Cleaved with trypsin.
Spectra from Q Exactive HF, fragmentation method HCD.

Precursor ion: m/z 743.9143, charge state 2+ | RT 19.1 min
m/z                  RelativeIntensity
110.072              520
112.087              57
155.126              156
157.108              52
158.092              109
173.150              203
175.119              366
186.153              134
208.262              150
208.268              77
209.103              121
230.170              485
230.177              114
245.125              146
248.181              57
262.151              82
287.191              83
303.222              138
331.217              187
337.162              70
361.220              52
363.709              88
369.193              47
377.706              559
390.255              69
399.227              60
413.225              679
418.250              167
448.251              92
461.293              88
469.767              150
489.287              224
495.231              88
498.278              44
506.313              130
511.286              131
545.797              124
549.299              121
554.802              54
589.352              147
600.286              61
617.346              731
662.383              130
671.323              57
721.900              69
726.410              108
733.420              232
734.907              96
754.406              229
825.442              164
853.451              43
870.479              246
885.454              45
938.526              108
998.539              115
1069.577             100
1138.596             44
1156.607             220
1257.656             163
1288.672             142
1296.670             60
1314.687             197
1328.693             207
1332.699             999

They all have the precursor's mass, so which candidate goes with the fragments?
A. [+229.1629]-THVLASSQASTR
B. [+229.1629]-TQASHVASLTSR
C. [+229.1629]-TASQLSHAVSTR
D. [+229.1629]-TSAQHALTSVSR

D, i.e. [+229.1629]-TSAQHALTSVSR.

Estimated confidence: very high
Peak labels:
ion	m/z
immonium H	110.072
immonium R-NH3	112.087
y1-H2O	157.108
y1-NH3	158.092
y1	175.119
internal HA	209.103
tag ion	230.170
y2-NH3	245.125
y2	262.151
a1	303.222
b1	331.217
internal AQH	337.162
y3	361.220
a2	390.255
b6 2+	413.225
b2	418.250
y4	448.251
a3	461.293
b7 2+	469.767
b3	489.287
b8-H2O 2+	511.286
y5	549.299
b9-H2O 2+	554.802
a4	589.352
b4	617.346
y6	662.383
a5	726.410
y7	733.420
p-H2O 2+	734.907
b5	754.406
b6	825.442
y8-NH3	853.451
y8	870.479
b7	938.526
y9	998.539
y10	1069.577
y11-H2O	1138.596
y11	1156.607